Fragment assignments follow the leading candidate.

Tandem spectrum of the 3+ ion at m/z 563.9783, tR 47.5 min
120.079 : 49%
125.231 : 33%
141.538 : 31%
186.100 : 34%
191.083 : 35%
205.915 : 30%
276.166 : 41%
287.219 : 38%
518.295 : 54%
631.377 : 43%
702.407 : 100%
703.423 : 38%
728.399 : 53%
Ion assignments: 276.166: y2 +TR, 518.295: y4 +LE, 631.377: y5 +I, 702.407: y6 +A, 728.399: b7
Best hit: KLSVADNIM(ox)AILETR
P(correct): 0.90
Calculated monoisotopic mass: 1688.9131 Da; Precursor error: -0.0 ppm; Share of listed intensity explained: 50%; Cleavages seen: 5 of 14; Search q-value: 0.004; Measured neutral mass: 1688.913 Da; Order taken from the database: K1-N7, I8-M9, L12-E13, T14-R15

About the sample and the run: Enzymatic digestion was performed using trypsin. The instrument in this experiment was Orbitrap Exploris 480; ions were fragmented by HCD.